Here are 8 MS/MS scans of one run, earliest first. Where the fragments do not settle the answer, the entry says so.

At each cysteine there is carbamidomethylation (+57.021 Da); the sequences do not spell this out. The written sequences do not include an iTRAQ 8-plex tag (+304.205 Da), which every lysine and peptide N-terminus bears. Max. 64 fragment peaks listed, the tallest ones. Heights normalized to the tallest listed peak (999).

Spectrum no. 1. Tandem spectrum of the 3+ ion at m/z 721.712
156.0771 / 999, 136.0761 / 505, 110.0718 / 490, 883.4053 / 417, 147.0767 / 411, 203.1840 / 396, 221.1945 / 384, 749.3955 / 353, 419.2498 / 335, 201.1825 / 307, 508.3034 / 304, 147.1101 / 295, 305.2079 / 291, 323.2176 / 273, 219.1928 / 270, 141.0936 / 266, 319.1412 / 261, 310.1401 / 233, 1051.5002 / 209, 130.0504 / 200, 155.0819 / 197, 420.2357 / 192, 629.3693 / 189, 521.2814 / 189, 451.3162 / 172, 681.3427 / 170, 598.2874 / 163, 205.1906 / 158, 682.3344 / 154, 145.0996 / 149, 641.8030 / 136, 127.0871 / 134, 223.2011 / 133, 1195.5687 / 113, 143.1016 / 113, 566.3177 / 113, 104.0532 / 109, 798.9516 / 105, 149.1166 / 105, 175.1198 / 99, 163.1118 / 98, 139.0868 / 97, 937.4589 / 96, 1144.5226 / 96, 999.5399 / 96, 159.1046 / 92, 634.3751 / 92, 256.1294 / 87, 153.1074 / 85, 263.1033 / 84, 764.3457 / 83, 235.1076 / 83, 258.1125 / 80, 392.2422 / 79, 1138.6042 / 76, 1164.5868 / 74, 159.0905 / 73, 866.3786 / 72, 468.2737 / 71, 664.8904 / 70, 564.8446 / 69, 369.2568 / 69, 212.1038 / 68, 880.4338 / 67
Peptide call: SEIDMGNIKQEYQ (prob. 0.99)
Fragment matches: immonium M (104.0532) | y1-NH3+ (130.0504) | immonium Y (136.0761) | y1+ (147.0767) | y2+ (310.1401) | b1+ (392.2422) | b2+ (521.2814) | b3+ (634.3751) | b4+ (749.3955) | b9++ (798.9516) | b5+ (880.4338) | b6+ (937.4589) | y5+ (999.5399) | b7+ (1051.5002) | b8+ (1164.5868)

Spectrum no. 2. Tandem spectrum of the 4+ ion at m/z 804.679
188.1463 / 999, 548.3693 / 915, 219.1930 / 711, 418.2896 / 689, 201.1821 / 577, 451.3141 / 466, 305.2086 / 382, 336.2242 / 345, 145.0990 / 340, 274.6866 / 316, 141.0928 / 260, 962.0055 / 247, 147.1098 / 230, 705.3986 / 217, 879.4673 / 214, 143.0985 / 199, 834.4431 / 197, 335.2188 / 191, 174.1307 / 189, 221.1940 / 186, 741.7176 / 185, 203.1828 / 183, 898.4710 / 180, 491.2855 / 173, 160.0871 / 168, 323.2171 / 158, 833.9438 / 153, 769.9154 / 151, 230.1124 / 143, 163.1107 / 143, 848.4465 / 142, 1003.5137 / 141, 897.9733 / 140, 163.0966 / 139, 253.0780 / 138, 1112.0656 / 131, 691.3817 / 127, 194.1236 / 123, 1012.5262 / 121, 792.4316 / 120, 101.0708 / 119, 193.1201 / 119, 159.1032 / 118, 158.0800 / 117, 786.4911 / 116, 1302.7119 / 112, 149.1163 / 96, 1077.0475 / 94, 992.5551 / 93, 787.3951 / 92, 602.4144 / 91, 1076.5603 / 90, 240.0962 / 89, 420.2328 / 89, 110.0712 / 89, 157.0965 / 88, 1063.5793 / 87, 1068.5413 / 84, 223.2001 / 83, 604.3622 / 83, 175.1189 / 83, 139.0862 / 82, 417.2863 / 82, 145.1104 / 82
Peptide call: WLEDKEEQQQTQALSDEPK isolated at M+1 (prob. 0.98)
Fragment matches: immonium Q (101.0708) | y2++ (274.6866) | whole tag (305.2086) | y1+ (451.3141) | b1+ (491.2855) | y2+ (548.3693) | b6++ (705.3986) | b7++ (769.9154) | y4+ (792.4316) | b8++ (833.9438) | b8++ M+1 (834.4431) | b4+ (848.4465) | y5+ (879.4673) | b9++ (897.9733) | b9++ M+1 (898.4710) | b10++ (962.0055) | y6+ (992.5551) | b11-H2O++ (1003.5137) | b11++ (1012.5262) | y7+ (1063.5793) | b12++ (1076.5603) | b13++ (1112.0656)

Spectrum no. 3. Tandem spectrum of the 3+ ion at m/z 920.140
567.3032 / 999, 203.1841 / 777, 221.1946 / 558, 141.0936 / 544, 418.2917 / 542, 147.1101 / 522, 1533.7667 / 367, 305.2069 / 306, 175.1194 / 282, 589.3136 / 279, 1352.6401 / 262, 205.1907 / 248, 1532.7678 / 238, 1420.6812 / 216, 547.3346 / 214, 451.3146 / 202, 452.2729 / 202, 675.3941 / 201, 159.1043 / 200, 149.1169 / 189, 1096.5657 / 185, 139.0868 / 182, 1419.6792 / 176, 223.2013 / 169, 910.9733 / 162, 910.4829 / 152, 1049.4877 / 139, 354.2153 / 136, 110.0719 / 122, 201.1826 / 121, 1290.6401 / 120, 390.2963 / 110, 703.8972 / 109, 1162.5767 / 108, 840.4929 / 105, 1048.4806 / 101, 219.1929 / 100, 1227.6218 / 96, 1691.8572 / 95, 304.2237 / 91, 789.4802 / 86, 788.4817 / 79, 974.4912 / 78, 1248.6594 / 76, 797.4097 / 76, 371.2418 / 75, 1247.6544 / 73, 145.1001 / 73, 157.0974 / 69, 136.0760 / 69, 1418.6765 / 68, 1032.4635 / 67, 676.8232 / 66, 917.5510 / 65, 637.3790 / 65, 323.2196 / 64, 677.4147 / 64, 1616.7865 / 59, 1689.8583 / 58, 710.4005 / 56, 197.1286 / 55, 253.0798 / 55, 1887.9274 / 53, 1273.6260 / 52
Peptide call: FDPFYKPGSNAECGEK (prob. 0.80)
Fragment matches: immonium Y (136.0760) | y1+ (451.3146) | b1+ (452.2729) | b2+ (567.3032) | y3+ (637.3790) | y10++ (676.8232) | b6++ (703.8972) | y4+ (797.4097) | internal-PFYK (840.4929) | b5+ (974.4912) | y14++ (1096.5657) | y10+ (1352.6401)

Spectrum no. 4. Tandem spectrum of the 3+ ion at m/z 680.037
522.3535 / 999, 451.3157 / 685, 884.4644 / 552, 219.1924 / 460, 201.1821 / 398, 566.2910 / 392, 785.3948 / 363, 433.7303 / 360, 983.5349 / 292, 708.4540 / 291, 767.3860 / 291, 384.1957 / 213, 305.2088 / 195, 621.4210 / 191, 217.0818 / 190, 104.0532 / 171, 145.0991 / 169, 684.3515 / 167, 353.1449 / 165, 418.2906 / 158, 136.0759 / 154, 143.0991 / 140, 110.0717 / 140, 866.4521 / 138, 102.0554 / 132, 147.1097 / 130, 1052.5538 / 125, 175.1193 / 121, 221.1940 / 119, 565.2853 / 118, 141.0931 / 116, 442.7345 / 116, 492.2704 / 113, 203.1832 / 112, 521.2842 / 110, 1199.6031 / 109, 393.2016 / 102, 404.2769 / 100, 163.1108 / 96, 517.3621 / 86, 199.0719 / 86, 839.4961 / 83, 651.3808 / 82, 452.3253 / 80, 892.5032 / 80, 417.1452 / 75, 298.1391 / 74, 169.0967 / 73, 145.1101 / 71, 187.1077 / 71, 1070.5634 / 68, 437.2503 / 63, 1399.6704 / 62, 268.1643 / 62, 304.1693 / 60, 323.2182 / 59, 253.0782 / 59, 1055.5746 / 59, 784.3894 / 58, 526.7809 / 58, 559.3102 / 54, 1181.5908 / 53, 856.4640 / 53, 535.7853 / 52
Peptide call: SEYTVVSEMSVAK (prob. 0.99)
Fragment matches: immonium E (102.0554) | immonium M (104.0532) | immonium Y (136.0759) | internal-VS-H2O (169.0967) | internal-VS (187.1077) | internal-SE-H2O (199.0719) | internal-SE (217.0818) | whole tag (305.2088) | y1+ (451.3157) | b2+ (521.2842) | y2+ (522.3535) | y3+ (621.4210) | b3+ (684.3515) | y4+ (708.4540) | b4-H2O+ (767.3860) | b4+ (785.3948) | y5+ (839.4961) | a5+ (856.4640) | b5-H2O+ (866.4521) | b5+ (884.4644) | b6+ (983.5349) | b7-H2O+ (1052.5538) | y7+ (1055.5746) | b7+ (1070.5634) | b8-H2O+ (1181.5908) | b8+ (1199.6031) | b10-H2O+ (1399.6704)

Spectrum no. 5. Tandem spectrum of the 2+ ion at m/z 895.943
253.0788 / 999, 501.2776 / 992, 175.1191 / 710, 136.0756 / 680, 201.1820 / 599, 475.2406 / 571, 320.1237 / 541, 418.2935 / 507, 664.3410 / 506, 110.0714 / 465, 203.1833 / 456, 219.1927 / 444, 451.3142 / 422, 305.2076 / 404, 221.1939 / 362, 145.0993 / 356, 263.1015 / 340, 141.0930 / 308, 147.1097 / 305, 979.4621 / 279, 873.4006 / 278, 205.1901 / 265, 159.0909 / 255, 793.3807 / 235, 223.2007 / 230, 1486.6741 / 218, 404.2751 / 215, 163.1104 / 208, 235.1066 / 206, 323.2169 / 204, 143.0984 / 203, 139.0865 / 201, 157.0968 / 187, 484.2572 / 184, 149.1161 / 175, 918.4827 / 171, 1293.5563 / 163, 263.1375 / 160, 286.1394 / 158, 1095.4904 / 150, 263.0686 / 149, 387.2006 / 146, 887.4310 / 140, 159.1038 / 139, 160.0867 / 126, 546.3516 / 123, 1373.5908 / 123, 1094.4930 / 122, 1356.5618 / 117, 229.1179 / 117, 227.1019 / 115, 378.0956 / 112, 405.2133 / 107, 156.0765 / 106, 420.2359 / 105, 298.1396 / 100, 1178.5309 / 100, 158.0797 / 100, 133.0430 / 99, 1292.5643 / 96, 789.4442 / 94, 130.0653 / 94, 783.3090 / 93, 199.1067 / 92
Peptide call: IQNEEPWDWNR (prob. 0.99)
Fragment matches: immonium W (159.0909) | y1+ (175.1191) | b1+ (418.2935) | y3+ (475.2406) | b2+ (546.3516) | b4+ (789.4442) | y6+ (873.4006) | parent-NH3++ (887.4310) | b5+ (918.4827) | y10-NH3+ (1356.5618) | y10+ (1373.5908)

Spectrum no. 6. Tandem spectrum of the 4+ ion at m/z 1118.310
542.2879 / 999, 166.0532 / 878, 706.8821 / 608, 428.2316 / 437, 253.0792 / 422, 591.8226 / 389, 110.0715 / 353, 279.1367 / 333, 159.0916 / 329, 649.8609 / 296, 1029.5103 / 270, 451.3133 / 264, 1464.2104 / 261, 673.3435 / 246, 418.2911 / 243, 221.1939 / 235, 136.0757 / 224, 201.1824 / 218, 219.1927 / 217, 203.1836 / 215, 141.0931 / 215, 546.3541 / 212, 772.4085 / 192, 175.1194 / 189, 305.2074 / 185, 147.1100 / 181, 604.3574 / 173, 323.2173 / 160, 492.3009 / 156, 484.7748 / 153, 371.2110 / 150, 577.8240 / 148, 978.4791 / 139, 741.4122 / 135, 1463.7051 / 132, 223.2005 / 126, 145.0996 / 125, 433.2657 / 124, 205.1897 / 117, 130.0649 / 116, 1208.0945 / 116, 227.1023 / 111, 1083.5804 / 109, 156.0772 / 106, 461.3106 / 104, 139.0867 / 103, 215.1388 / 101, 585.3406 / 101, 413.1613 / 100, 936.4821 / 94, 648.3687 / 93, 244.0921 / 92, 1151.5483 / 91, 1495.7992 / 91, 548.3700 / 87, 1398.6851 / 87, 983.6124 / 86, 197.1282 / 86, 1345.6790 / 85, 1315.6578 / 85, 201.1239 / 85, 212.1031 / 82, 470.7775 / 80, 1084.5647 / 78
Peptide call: RPTPLNWENMPEADVIEDGEGLIQDQRPWTITQCR isolated at M+1 (prob. 0.90)
Fragment matches: immonium W (159.0916) | y1+ (175.1194) | internal-GEG (244.0921) | b1+ (461.3106) | b6++ (492.3009) | b7++ (585.3406) | b8++ (649.8609) | y10++ (673.3435) | b9++ (706.8821) | b10++ (772.4085) | y15++ (936.4821) | b14++ (978.4791) | y17++ (1029.5103) | b16++ (1084.5647) | y19++ (1151.5483) | y20++ (1208.0945) | y10+ (1345.6790) | y25++ (1463.7051) | y25++ M+1 (1464.2104)

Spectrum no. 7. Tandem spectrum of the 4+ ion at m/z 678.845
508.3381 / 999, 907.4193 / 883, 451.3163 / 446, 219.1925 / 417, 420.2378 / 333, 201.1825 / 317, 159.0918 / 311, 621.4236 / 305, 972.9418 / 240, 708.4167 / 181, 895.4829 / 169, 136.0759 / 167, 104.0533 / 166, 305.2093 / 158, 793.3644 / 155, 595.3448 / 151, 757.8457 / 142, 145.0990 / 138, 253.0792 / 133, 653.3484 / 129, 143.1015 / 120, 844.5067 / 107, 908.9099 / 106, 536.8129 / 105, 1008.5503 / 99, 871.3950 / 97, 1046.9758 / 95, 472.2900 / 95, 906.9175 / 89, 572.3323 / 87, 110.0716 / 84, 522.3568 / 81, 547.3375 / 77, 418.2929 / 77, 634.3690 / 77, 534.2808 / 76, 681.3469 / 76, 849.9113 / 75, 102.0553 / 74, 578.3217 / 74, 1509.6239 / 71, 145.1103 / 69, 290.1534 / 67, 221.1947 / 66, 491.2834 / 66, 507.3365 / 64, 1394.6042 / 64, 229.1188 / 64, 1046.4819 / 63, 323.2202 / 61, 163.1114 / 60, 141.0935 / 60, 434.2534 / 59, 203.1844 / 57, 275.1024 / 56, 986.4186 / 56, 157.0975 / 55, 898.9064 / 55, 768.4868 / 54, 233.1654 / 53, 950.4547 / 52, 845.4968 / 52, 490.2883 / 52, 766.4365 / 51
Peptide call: N(deam)NFFDGDRQDALDMFLGK (prob. 0.95)
Fragment matches: immonium M (104.0533) | internal-LD (229.1188) | b1+ (420.2378) | y1+ (451.3163) | y2+ (508.3381) | b2+ (534.2808) | y3+ (621.4236) | a3+ (653.3484) | b3+ (681.3469) | b10++ (757.8457) | y4+ (768.4868) | b11++ (793.3644) | b12++ (849.9113) | b13-NH3++ (898.9064) | b13++ (907.4193) | b14++ (972.9418) | b15++ (1046.4819) | b15++ M+1 (1046.9758)

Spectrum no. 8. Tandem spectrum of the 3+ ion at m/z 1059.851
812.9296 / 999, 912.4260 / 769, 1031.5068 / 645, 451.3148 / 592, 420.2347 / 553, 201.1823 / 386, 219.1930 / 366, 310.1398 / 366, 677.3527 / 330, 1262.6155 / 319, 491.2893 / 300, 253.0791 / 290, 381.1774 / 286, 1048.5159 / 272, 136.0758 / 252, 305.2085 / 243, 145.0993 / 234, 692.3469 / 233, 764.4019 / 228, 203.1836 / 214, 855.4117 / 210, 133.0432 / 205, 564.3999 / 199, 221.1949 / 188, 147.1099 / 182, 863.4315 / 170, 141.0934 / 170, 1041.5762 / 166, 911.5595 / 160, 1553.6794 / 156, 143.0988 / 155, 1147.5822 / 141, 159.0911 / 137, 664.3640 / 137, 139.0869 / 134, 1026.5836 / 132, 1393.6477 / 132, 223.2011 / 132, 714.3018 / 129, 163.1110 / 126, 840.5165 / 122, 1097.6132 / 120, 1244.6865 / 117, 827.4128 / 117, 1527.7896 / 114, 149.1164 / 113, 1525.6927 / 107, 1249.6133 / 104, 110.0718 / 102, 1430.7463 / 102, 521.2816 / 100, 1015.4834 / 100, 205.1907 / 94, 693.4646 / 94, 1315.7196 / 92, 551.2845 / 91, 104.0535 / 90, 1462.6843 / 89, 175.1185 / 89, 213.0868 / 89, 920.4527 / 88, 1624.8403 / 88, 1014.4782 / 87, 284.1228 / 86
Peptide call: WGEWGQVDMCPPN(deam)AFADAFEIK (prob. 0.90)
Fragment matches: immonium M (104.0535) | immonium C(cam) (133.0432) | immonium W (159.0911) | internal-PN(deam) (213.0868) | internal-PN(deam)A (284.1228) | internal-PPN(deam) (310.1398) | internal-PPN(deam)A (381.1774) | y1+ (451.3148) | b1+ (491.2893) | y2+ (564.3999) | b3+ (677.3527) | y11++ (764.4019) | y12++ (812.9296) | y4+ (840.5165) | b4+ (863.4315) | y5+ (911.5595) | b5+ (920.4527) | y6+ (1026.5836) | b6-NH3+ (1031.5068) | b6+ (1048.5159) | y7+ (1097.6132) | b7+ (1147.5822) | y8+ (1244.6865) | b8+ (1262.6155) | y9+ (1315.7196) | b9+ (1393.6477) | y10+ (1430.7463) | a10+ (1525.6927) | y11+ (1527.7896) | b10+ (1553.6794) | y12+ (1624.8403)

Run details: Source organism: Penaeus vannamei. The sample: material: hepatopancreas; treatment: white spot syndrome virus infection; time: 12 h post infection. The proteins had been digested by trypsin. Data were collected on Q Exactive HF.